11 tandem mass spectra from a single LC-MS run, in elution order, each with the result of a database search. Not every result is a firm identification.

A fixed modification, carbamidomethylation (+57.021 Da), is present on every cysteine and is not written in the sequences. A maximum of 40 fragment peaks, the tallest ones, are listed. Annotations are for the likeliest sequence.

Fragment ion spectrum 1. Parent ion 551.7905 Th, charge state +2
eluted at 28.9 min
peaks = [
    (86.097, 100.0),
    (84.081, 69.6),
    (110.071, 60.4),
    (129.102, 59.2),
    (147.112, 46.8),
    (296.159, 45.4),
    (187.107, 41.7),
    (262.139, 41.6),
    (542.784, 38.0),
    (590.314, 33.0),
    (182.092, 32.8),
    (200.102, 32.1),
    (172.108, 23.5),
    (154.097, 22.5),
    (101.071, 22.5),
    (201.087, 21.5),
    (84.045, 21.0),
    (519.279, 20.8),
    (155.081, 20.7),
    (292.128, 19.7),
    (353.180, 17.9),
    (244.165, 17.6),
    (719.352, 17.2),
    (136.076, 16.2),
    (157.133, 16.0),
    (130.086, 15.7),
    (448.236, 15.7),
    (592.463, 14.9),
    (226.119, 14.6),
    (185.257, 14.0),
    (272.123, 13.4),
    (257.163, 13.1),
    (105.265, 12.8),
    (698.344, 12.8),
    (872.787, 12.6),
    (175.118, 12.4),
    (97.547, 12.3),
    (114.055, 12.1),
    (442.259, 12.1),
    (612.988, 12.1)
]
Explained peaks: {"L/I immonium": 86.097, "K-NH3 immonium": 84.081, "y1-H2O": 129.102, "y1": 147.112, "b3-NH3": 296.159, "internal SV": 187.107, "y2": 262.139, "precursor-H2O++": 542.784, "y6": 590.314, "b2-H2O": 182.092, "b2": 200.102, "a2": 172.108, "a1": 101.071, "internal AE": 201.087, "E-H2O immonium": 84.045, "y5": 519.279, "y7": 719.352, "y1-NH3": 130.086, "y4": 448.236, "internal AEA": 272.123}
Rank 1: QALAEAASVDK
Conf.: 0.99
Lower-ranked matches: -
PTMs: none | Molecular formula: C46H79N13O18 | Intensity explained: 67% | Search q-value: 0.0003

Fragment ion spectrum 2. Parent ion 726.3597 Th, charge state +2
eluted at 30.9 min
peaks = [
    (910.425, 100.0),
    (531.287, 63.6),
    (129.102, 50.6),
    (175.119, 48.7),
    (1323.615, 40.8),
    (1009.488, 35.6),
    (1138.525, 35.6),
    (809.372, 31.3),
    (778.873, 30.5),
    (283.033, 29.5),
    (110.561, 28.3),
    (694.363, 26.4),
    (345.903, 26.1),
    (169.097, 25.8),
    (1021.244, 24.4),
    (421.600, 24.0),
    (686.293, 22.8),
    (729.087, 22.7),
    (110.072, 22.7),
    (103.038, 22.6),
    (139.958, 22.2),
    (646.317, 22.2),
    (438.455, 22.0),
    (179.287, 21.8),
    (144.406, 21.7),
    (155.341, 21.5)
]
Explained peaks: {"y7": 910.425, "y4": 531.287, "y1": 175.119, "y11": 1323.615, "y8": 1009.488, "y9": 1138.525, "y6": 809.372, "b2-NH3": 169.097, "y5": 646.317}
Rank 1: KGQEVTYDLQDR
Conf.: 0.99
Lower-ranked matches: -
PTMs: none | Molecular formula: C61H98N18O23 | Intensity explained: 48% | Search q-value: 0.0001

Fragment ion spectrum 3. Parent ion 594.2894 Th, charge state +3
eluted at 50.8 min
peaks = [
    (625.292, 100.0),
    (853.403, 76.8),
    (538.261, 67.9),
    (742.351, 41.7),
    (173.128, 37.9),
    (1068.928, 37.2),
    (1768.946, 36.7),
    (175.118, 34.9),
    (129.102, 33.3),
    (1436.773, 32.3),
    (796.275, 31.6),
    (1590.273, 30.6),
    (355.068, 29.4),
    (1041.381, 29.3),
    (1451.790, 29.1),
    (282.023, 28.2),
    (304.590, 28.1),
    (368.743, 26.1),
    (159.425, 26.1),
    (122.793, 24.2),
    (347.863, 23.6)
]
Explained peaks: {"y5": 625.292, "y7": 853.403, "y4": 538.261, "b6": 742.351, "y1": 175.118}
Rank 1: KPCVEQSVDLSYAER
Conf.: 0.90
Lower-ranked matches: -
PTMs: only the fixed ones | Molecular formula: C75H121N21O27S | Intensity explained: 40% | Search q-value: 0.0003

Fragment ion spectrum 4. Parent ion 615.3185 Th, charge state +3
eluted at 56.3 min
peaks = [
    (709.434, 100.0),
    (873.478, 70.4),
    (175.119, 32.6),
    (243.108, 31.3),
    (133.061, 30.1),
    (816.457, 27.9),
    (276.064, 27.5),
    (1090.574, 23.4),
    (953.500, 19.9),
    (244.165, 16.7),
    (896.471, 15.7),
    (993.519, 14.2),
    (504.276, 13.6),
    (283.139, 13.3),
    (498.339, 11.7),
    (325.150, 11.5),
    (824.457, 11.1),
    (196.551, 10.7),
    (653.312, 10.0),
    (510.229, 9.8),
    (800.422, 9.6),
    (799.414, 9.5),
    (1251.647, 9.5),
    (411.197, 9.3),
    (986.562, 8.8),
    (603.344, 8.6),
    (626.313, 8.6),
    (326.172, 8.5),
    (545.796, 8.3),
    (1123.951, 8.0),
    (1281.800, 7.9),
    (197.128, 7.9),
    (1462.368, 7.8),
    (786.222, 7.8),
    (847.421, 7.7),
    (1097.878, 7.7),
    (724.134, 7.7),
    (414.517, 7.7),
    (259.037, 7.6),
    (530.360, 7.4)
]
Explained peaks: {"y10": 1090.574, "y2": 244.165, "y8": 896.471, "y9": 993.519, "y7 isotope": 800.422, "y7": 799.414, "b6": 626.313, "b3-H2O": 326.172, "y10++": 545.796, "b2-H2O": 197.128}
Rank 1: LTEPGQQPPPPESEIPK
Conf.: 0.90
Lower-ranked matches: -
PTMs: none | Molecular formula: C82H130N20O28 | Intensity explained: 18% | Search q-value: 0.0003
Likely co-fragmented peptide: DCEDPNPLIR (2+), giving y1 175.119, b2 276.064, y4 498.339, y6 709.434, y7 824.457, y8 953.500

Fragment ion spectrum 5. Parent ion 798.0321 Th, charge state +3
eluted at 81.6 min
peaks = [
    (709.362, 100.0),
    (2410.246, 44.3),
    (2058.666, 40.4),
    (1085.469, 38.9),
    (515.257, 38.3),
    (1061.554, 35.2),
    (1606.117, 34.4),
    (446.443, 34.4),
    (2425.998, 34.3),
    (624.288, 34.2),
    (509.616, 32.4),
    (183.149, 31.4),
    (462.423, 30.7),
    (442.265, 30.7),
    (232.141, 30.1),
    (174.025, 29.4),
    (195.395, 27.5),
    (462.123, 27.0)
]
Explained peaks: {"y7": 709.362, "y10": 1085.469, "y5": 515.257, "b5": 624.288, "y2": 232.141}
Rank 1: WSNHVPICEALSCEPPPADGR
Conf.: 0.90
Lower-ranked matches: -
PTMs: only the fixed ones | Molecular formula: C102H154N30O33S2 | Intensity explained: 36% | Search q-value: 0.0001

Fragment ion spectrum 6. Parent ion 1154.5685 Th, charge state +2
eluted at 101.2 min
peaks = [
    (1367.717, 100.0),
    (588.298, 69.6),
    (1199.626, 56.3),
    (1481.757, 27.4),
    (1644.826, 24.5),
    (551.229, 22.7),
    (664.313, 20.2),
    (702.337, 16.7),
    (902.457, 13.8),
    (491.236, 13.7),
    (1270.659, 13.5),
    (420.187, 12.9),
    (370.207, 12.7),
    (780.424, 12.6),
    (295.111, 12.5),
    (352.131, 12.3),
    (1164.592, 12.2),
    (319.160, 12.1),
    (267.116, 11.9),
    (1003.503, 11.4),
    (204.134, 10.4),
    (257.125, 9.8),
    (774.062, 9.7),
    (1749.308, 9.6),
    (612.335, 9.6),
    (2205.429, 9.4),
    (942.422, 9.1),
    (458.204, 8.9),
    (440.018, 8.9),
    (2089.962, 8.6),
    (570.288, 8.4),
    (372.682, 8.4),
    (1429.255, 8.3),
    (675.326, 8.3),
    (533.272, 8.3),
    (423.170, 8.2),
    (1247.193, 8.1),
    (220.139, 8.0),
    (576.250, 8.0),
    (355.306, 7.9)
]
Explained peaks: {"y14": 1644.826, "b4": 551.229, "b5": 664.313, "y3": 319.160, "y2": 204.134}
Rank 1: CFSRLDWPVRTLSFSHDGK
Conf.: 0.60
Lower-ranked matches: -

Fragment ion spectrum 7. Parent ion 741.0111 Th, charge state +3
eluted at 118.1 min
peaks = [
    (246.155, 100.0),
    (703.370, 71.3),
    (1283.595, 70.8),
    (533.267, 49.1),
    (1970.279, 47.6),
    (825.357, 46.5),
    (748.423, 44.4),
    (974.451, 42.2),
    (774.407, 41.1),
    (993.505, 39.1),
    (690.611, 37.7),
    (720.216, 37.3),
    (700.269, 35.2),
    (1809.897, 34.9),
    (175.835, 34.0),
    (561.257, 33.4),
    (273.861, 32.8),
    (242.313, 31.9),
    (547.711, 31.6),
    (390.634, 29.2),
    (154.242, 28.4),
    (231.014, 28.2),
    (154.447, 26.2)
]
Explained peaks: {"y2": 246.155, "y7": 703.370, "y12": 1283.595, "y5": 533.267, "y18++": 974.451, "y8": 774.407}
Rank 1: ICALDEHVCMAFAGLTADAR
Conf.: 0.90
Lower-ranked matches: -
PTMs: only the fixed ones | Molecular formula: C93H149N27O30S3 | Intensity explained: 38% | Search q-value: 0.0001

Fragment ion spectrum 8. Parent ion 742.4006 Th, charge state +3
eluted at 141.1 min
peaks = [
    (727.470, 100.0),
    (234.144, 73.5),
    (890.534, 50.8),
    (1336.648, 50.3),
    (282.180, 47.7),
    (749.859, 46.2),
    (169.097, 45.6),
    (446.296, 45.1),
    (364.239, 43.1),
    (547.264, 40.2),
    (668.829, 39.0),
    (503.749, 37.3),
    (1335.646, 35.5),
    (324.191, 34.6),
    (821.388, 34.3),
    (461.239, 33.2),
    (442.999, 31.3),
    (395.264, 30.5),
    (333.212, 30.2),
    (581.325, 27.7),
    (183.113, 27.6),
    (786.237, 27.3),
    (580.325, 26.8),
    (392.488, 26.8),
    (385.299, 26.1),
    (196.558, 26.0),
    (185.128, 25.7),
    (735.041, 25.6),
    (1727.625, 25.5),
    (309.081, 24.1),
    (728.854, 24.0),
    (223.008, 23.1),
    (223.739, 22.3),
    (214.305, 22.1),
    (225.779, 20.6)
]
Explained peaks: {"y7": 727.470, "y2": 234.144, "y8": 890.534, "b12 isotope": 1336.648, "internal PAI": 282.180, "b13++": 749.859, "internal PA": 169.097, "y4": 446.296, "y7++": 364.239, "b10++": 547.264, "b9++": 503.749, "b12": 1335.646, "b3": 324.191, "internal PAIL": 395.264, "y3": 333.212, "internal AI": 185.128}
Rank 1: (-17.03)-QIVFHFGHGSLEYPAILVSK
Conf.: 0.90
Lower-ranked matches: -
PTMs: cyclisation to pyroglutamate on the N-terminus | Molecular formula: C107H157N25O27 | Intensity explained: 59% | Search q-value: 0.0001

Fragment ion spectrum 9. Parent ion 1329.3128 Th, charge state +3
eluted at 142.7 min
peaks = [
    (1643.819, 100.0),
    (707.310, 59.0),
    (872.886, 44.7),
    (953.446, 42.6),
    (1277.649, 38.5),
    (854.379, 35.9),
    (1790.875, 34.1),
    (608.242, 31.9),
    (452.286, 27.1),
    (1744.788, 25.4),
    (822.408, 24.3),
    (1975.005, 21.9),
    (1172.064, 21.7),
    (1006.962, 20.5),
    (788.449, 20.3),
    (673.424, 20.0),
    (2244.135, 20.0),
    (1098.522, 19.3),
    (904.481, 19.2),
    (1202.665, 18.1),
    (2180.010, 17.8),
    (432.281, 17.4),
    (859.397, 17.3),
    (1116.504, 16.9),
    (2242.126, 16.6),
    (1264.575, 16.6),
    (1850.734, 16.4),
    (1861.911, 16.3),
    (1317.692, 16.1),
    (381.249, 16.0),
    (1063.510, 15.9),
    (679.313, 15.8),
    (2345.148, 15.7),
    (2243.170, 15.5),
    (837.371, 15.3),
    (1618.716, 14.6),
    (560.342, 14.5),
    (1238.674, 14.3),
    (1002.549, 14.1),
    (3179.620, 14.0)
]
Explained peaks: {"y15": 1643.819, "b7": 707.310, "b16++": 872.886, "b9": 953.446, "b8": 854.379, "y16": 1790.875, "b6": 608.242, "internal PGILA": 452.286, "b16": 1744.788, "y15++": 822.408, "y18": 1975.005, "b22++": 1172.064, "y7": 788.449, "y6": 673.424, "b21++": 1098.522, "y11": 1202.665, "y4": 432.281, "b10": 1116.504, "y17": 1861.911, "y12": 1317.692, "internal PGIL": 381.249, "a7": 679.313, "b15++": 837.371, "y5": 560.342, "y9": 1002.549}
Rank 1: SGPNDHVFVYFTDHGAPGILAFPNDDLSVDDLQATIK
Conf.: 0.99
Lower-ranked matches: -
PTMs: none | Molecular formula: C180H265N45O58 | Intensity explained: 72% | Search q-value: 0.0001

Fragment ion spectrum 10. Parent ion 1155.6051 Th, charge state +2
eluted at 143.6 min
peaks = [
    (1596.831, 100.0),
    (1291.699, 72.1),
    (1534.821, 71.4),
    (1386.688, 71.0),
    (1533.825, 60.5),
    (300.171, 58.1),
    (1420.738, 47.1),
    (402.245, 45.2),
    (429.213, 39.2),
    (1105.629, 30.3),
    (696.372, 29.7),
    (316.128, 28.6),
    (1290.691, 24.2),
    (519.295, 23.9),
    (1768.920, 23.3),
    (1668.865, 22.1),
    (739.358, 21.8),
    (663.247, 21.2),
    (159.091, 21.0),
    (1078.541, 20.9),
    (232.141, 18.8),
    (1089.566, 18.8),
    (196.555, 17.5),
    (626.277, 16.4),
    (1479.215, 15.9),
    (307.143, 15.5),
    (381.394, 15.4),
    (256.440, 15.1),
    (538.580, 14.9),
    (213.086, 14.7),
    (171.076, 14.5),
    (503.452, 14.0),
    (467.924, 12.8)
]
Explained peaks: {"y14": 1596.831, "y12": 1386.688, "b2": 300.171, "b13": 1420.738, "b3": 429.213, "b6-H2O": 696.372, "internal WE": 316.128, "y4": 519.295, "y16": 1768.920, "W immonium": 159.091, "y9": 1089.566, "internal PAEAQE": 626.277, "y2": 307.143}
Rank 1: LWELTAPLPAEAQELEIVCK
Conf.: 0.90
Lower-ranked matches: -
PTMs: only the fixed ones | Molecular formula: C105H168N24O32S | Intensity explained: 48% | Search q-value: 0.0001

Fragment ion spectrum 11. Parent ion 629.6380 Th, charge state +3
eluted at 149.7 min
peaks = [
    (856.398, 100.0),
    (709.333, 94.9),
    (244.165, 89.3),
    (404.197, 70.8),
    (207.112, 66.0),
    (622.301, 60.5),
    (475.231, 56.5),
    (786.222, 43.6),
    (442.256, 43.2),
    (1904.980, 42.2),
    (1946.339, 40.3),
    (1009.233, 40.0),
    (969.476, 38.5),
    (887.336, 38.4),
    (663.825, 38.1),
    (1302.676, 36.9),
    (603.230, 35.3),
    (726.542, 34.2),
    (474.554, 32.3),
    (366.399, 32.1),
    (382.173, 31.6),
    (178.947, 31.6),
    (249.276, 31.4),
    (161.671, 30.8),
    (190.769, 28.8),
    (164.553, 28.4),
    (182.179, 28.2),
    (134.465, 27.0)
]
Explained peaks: {"y7": 856.398, "y6": 709.333, "y2": 244.165, "y3": 404.197, "y5": 622.301, "y4": 475.231, "y8": 969.476, "internal FSF": 382.173}
Rank 1: GDLQVFEELFSFACPK
Conf.: 0.90
Lower-ranked matches: -
PTMs: only the fixed ones | Molecular formula: C87H127N19O26S | Intensity explained: 43% | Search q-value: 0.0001

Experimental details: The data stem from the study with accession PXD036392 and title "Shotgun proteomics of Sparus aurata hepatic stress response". The origin of the sample is Sparus aurata. The protein sample was treated with trypsin for digestion. Note that the instrument was Q Exactive.